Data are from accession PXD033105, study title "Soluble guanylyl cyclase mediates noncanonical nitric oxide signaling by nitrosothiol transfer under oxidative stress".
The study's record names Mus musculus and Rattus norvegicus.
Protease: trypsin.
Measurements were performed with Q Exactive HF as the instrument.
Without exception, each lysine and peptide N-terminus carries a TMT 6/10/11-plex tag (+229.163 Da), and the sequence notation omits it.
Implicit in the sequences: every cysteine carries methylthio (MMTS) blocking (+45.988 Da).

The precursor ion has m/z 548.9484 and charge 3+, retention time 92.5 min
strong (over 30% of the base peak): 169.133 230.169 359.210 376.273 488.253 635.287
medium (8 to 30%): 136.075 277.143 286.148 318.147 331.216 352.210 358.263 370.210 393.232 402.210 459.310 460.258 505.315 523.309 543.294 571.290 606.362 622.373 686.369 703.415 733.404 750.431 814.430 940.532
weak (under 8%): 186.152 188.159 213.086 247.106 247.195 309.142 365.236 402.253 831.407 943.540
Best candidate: EEM[Oxidation]PVQYM[Oxidation]K [firm, 99%]
Molecular formula: C66[13C]8H119N13[15N]2O22S2
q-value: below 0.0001
Order not shown by the fragments: P4-V5
Labelled peaks: 136.075 -> imm(Y), 230.169 -> whole tag, 331.216 -> a1, 358.263 -> y1-18, 359.210 -> b1, 376.273 -> y1, 459.310 -> y2-64, 460.258 -> a2, 488.253 -> b2, 523.309 -> y2, 571.290 -> b3-64, 622.373 -> y3-64, 635.287 -> b3, 686.369 -> y3, 750.431 -> y4-64, 814.430 -> y4, 831.407 -> b5